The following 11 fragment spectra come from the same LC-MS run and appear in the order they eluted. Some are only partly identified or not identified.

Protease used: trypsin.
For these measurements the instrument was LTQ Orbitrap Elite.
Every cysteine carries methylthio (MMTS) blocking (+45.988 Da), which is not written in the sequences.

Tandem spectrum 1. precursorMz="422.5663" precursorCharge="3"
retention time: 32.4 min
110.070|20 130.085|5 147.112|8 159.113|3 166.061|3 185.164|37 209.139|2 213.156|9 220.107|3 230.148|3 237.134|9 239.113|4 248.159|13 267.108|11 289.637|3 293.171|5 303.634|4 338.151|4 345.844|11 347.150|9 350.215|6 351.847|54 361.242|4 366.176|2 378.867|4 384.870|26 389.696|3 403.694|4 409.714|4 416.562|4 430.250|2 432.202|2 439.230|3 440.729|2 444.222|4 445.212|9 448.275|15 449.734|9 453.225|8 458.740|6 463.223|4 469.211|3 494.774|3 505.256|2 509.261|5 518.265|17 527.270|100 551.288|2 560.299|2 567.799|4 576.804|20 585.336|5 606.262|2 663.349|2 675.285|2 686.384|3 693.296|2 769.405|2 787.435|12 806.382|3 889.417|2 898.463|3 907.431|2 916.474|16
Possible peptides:
1. IVHETTHSLTK 99%
PTMs: none | Neutral mass: 1264.677 Da
Explained peaks:
mz,ion
147.112,y1
248.159,y2
361.242,y3
448.275,y4
585.336,y5
293.171,y5^2
686.384,y6
787.435,y7
916.474,y8
458.740,y8^2
527.270,y9^2
351.847,y9^3
576.804,y10^2
384.870,y10^3
213.156,b2
350.215,b3
409.714,b7^2
453.225,b8^2
560.299,b10^2
130.085,y1-17
230.148,y2-18
898.463,y8-18
449.734,y8-18^2
518.265,y9-18^2
567.799,y10-18^2
663.349,b6-18
444.222,b8-18^2
551.288,b10-18^2
185.164,a2
416.562,prec-18^3
209.139,internal-VH-28
237.134,internal-VH
239.113,internal-TH
267.108,internal-HE
366.176,internal-VHE
439.230,internal-THSL
110.070,immonium H

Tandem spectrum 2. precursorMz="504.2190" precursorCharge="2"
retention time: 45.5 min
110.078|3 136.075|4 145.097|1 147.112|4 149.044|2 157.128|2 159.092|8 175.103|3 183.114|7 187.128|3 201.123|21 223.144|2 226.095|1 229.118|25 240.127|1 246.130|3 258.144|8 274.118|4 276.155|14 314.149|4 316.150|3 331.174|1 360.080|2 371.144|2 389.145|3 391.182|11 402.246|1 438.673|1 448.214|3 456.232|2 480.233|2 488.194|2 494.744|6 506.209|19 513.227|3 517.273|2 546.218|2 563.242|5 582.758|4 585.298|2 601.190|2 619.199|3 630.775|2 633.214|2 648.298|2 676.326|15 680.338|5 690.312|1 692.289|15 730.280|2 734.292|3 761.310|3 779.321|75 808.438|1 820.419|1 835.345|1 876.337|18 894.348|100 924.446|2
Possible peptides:
1. IDSWDDEK 99%
PTMs: none | Neutral mass: 1006.423 Da
Explained peaks:
mz,ion
147.112,y1
276.155,y2
391.182,y3
506.209,y4
692.289,y5
779.321,y6
894.348,y7
229.118,b2
316.150,b3
258.144,y2-18
488.194,y4-18
761.310,y6-18
876.337,y7-18
438.673,y7-18^2
201.123,a2
274.118,internal-SW
389.145,internal-DSW
159.092,immonium W

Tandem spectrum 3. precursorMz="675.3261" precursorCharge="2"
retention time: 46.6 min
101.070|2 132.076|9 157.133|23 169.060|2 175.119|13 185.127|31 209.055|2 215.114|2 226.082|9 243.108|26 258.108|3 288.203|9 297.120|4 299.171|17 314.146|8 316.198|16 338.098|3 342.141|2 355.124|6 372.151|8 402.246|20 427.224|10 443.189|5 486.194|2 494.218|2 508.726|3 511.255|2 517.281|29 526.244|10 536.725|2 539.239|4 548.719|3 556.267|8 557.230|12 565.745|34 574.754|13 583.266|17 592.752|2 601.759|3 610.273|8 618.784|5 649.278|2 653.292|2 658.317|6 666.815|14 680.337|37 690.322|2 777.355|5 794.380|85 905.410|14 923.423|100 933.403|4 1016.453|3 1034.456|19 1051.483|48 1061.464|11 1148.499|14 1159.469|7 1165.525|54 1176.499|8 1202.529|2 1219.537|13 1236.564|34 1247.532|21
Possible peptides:
1. IANQENYDNIR 99%
PTMs: none | Neutral mass: 1348.638 Da
Explained peaks:
mz,ion
175.119,y1
288.203,y2
402.246,y3
680.337,y5
794.380,y6
923.423,y7
1051.483,y8
526.244,y8^2
1165.525,y9
583.266,y9^2
1236.564,y10
618.784,y10^2
185.127,b2
299.171,b3
556.267,b5
777.355,y6-17
905.410,y7-18
1034.456,y8-17
1148.499,y9-17
574.754,y9-17^2
1219.537,y10-17
610.273,y10-17^2
653.292,b6-17
157.133,a2
666.815,prec-17^2
215.114,internal-NQ-28
243.108,internal-NQ
258.108,internal-QE
314.146,internal-ANQ
372.151,internal-NQE
443.189,internal-ANQE
486.194,internal-NQEN
101.070,immonium Q

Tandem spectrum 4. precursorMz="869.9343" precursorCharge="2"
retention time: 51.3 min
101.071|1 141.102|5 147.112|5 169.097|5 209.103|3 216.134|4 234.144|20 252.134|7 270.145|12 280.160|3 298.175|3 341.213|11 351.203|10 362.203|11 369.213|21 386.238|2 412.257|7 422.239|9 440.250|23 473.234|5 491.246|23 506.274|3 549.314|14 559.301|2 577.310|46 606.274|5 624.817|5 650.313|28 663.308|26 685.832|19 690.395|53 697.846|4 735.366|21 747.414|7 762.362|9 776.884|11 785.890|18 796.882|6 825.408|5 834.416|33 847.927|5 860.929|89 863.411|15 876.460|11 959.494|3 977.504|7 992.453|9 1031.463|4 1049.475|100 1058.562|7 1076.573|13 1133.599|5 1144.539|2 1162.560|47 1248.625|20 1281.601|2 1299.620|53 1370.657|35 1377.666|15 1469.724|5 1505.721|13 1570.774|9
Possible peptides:
1. APTVAHIGETVGDEQSK 99%
PTMs: none | Neutral mass: 1737.854 Da
Explained peaks:
mz,ion
147.112,y1
234.144,y2
362.203,y3
491.246,y4
606.274,y5
762.362,y7
863.411,y8
992.453,y9
1049.475,y10
1162.560,y11
1299.620,y12
650.313,y12^2
1370.657,y13
685.832,y13^2
1469.724,y14
735.366,y14^2
1570.774,y15
785.890,y15^2
834.416,y16^2
169.097,b2
270.145,b3
369.213,b4
440.250,b5
577.310,b6
690.395,b7
747.414,b8
876.460,b9
977.504,b10
1076.573,b11
1133.599,b12
1248.625,b13
624.817,b13^2
1377.666,b14
1505.721,b15
796.882,b16^2
216.134,y2-18
473.234,y4-18
1031.463,y10-18
1144.539,y11-18
1281.601,y12-18
776.884,y15-18^2
825.408,y16-18^2
252.134,b3-18
351.203,b4-18
422.239,b5-18
559.301,b6-18
959.494,b10-18
1058.562,b11-18
141.102,a2
412.257,a5
549.314,a6
860.929,prec-18^2
209.103,internal-AH
298.175,internal-PTV
506.274,internal-PTVAH
101.071,immonium Q

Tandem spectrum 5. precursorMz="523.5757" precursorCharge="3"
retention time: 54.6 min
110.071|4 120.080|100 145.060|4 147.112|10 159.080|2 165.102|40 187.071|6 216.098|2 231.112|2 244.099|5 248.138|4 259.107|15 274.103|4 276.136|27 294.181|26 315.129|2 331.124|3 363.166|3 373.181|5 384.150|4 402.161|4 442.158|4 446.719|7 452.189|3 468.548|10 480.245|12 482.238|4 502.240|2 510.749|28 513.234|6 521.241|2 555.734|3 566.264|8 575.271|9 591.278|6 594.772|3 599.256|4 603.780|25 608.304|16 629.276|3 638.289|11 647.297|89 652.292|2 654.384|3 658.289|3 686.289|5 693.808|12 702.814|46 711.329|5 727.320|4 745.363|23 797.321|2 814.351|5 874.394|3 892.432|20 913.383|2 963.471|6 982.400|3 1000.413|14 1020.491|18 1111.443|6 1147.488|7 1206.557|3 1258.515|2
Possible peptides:
1. FQSGEGAFHQGEFK 99%
PTMs: none | Neutral mass: 1567.705 Da
Explained peaks:
mz,ion
147.112,y1
294.181,y2
480.245,y4
608.304,y5
745.363,y6
373.181,y6^2
892.432,y7
446.719,y7^2
963.471,y8
482.238,y8^2
1020.491,y9
510.749,y9^2
575.271,y10^2
1206.557,y11
603.780,y11^2
647.297,y12^2
711.329,y13^2
276.136,b2
363.166,b3
591.278,y5-17
502.240,y9-17^2
566.264,y10-18^2
594.772,y11-18^2
638.289,y12-18^2
259.107,b2-17
1258.515,b12-17
248.138,a2
145.060,internal-SG
187.071,internal-GE
216.098,internal-QS
274.103,internal-SGE
315.129,internal-QGE
331.124,internal-SGEG
402.161,internal-QSGE
452.189,internal-HQGE
110.071,immonium H
120.080,immonium F

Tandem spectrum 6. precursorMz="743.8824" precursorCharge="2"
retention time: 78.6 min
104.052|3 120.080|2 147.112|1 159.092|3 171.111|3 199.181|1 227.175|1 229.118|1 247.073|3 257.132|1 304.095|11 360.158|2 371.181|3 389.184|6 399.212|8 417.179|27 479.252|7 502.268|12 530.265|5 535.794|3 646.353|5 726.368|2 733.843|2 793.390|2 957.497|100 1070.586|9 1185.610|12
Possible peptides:
1. IGMDLPDVQANSVK 90%
PTMs: none | Neutral mass: 1485.750 Da
Explained peaks:
mz,ion
147.112,y1
646.353,y6
957.497,y9
479.252,y9^2
1070.586,y10
535.794,y10^2
1185.610,y11
171.111,b2
417.179,b4
530.265,b5
389.184,a4
502.268,a5
229.118,internal-DL
247.073,internal-MD
304.095,internal-GMD
360.158,internal-MDL
104.052,immonium M

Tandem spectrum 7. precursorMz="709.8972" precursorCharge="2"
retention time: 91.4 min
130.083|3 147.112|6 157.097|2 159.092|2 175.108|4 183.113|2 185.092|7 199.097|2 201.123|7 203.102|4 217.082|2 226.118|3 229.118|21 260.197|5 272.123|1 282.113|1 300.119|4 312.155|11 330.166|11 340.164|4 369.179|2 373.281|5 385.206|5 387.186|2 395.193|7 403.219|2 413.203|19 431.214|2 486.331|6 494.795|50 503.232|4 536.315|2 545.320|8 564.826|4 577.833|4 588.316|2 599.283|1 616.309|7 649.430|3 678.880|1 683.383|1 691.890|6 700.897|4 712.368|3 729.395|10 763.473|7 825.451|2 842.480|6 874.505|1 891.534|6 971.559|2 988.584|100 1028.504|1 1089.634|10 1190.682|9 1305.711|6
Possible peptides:
1. LDTTPQNYLLIK 50%
2. LDTTPQNYILIK 50%
These differ only by I and L, which have the same mass.
Neutral mass: 1417.780 Da
Explained peaks for the first candidate:
mz,ion
147.112,y1
260.197,y2
373.281,y3
649.430,y5
763.473,y6
891.534,y7
988.584,y8
494.795,y8^2
1089.634,y9
545.320,y9^2
1190.682,y10
1305.711,y11
229.118,b2
330.166,b3
431.214,b4
874.505,y7-17
971.559,y8-17
536.315,y9-18^2
312.155,b3-18
413.203,b4-18
1028.504,b9-18
201.123,a2
403.219,a4
700.897,prec-18^2
175.108,internal-TT-28
185.092,internal-TT-18
203.102,internal-TT
217.082,internal-DT
226.118,internal-PQ
340.164,internal-PQN
616.309,internal-PQNYL
729.395,internal-PQNYLL

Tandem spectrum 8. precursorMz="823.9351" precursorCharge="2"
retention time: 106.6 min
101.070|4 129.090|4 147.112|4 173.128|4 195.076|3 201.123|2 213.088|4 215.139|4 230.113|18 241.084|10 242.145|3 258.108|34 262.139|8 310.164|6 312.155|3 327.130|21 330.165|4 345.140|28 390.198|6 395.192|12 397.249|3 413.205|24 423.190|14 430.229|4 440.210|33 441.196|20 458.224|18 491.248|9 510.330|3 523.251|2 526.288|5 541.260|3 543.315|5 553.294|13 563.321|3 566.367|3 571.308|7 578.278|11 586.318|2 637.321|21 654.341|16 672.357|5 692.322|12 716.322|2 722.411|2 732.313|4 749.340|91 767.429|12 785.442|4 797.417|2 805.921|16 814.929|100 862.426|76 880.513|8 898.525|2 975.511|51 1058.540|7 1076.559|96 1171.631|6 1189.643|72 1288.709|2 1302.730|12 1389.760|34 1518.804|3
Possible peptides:
1. QESILTLLGNSTQDK 99%
PTMs: none | Neutral mass: 1645.856 Da
Explained peaks:
mz,ion
147.112,y1
262.139,y2
390.198,y3
491.248,y4
578.278,y5
692.322,y6
749.340,y7
862.426,y8
975.511,y9
1076.559,y10
1189.643,y11
1302.730,y12
1389.760,y13
1518.804,y14
258.108,b2
345.140,b3
458.224,b4
571.308,b5
672.357,b6
785.442,b7
898.525,b8
732.313,y7-17
1058.540,y10-18
1171.631,y11-18
586.318,y11-18^2
241.084,b2-17
327.130,b3-18
440.210,b4-18
441.196,b4-17
553.294,b5-18
654.341,b6-18
767.429,b7-18
880.513,b8-18
101.070,a1
230.113,a2
430.229,a4
543.315,a5
814.929,prec-18^2
173.128,internal-SI-28
201.123,internal-SI
215.139,internal-LT
312.155,internal-ESI-18
330.165,internal-ESI

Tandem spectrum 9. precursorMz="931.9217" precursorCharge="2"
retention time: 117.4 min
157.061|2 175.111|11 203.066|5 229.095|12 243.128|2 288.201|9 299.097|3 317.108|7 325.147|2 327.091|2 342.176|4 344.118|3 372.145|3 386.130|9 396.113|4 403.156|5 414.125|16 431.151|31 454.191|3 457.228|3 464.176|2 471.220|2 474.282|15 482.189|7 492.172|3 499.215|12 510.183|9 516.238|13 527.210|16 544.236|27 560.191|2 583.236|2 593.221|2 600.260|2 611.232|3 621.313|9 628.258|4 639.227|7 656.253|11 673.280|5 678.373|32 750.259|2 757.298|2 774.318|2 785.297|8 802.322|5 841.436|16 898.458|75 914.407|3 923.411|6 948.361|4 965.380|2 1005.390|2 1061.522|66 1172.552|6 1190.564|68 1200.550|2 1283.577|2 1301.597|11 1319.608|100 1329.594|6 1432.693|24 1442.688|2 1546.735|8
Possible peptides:
1. SDNNLEEYGYGFWLR 99%
PTMs: none | Neutral mass: 1861.829 Da
Explained peaks:
mz,ion
288.201,y2
474.282,y3
678.373,y5
841.436,y6
898.458,y7
1061.522,y8
1190.564,y9
1319.608,y10
1432.693,y11
1546.735,y12
203.066,b2
317.108,b3
431.151,b4
544.236,b5
673.280,b6
802.322,b7
965.380,b8
1172.552,y9-18
1301.597,y10-18
299.097,b3-18
414.125,b4-17
527.210,b5-17
656.253,b6-17
785.297,b7-17
948.361,b8-17
1005.390,b9-17
403.156,a4
516.238,a5
923.411,prec-17^2
229.095,internal-NN
342.176,internal-NNL
344.118,internal-DNN
471.220,internal-NNLE

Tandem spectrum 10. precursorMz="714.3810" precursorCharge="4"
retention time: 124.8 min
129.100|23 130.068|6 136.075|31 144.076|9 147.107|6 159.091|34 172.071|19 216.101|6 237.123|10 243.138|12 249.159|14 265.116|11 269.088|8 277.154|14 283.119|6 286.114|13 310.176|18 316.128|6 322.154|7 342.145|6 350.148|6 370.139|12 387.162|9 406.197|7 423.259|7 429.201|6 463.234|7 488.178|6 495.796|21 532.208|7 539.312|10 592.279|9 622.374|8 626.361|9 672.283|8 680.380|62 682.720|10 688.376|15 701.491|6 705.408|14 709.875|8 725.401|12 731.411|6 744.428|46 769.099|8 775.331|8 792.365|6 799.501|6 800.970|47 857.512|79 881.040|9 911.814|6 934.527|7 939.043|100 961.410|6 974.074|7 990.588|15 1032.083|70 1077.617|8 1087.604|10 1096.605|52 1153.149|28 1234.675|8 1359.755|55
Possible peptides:
1. EISAQTFSYNLKINLSRIISHEYK 85%
PTMs: none | Neutral mass: 2853.495 Da
Explained peaks:
mz,ion
310.176,y2
1359.755,y11
680.380,y11^2
800.970,y13^2
857.512,y14^2
243.138,b2
1096.605,b19^2
731.411,b19^3
1087.604,b19-18^2
709.875,prec-18^4
136.075,immonium Y

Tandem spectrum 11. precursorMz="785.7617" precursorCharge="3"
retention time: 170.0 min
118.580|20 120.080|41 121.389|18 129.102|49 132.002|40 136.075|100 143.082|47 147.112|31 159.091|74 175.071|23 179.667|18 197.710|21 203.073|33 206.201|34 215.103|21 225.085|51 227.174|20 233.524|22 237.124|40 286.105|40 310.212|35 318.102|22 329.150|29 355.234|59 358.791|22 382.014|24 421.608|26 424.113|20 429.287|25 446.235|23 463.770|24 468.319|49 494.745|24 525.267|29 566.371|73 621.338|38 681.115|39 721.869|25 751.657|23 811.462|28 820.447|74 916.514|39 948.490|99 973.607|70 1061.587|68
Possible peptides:
1. IIQLIDDLQNQLQQAFDLAR 90%
PTMs: none | Neutral mass: 2354.263 Da
Explained peaks:
mz,ion
621.338,y5
820.447,y7
948.490,y8
1061.587,y9
227.174,b2
355.234,b3
468.319,b4
811.462,b7
120.080,immonium F